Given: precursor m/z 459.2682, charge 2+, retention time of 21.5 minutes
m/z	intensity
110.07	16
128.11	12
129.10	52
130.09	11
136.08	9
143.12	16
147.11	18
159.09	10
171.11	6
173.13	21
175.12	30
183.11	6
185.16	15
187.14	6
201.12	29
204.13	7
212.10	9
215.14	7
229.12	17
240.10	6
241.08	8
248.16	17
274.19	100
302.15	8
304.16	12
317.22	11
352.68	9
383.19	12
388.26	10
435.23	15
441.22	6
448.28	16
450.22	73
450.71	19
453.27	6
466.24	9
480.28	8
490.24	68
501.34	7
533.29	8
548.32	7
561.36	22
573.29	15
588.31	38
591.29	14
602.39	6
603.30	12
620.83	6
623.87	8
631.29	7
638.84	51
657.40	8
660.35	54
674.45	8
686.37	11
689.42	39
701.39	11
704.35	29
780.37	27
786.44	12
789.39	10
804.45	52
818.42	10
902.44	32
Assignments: 129.10 y1-H2O; 130.09 y1-NH3; 147.11 y1; 201.12 a2; 204.13 y2; 229.12 b2; 317.22 y3; 388.26 y4; 501.34 y5; 602.39 y6; 689.42 y7; 786.44 y8-H2O; 804.45 y8
Best match: IDSTLALGK
Chance of being right: 0.99
Molecular formula: C40H72N10O14
Monoisotopic mass: 916.5229 Da
Error: -1.2 ppm
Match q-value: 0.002
Protein: NAD-dependent epimerase/dehydratase (Celly_2089, F0RED5)
Protein's organism: Cellulophaga lytica
Observed mass: 916.522 Da
Stretches of unproven order: none
Probable co-eluting peptide: KSEIDKIITVTK (3+), giving 248.16 y2; 448.28 y4; 561.36 y5; 573.29 b5; 674.45 y6; 701.39 b6

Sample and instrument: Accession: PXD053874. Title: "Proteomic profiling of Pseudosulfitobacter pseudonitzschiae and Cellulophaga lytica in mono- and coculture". The study covers Cellulophaga lytica and Pseudosulfitobacter pseudonitzschiae. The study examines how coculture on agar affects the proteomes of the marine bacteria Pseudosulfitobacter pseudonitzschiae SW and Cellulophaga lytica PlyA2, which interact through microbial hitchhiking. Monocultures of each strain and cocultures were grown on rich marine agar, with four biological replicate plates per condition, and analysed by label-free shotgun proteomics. The sample: material: cells from agar colonies; medium: RMAR agar (1.2% agar). Digestion: trypsin. Instrument = Orbitrap Exploris 480; fragmentation = HCD.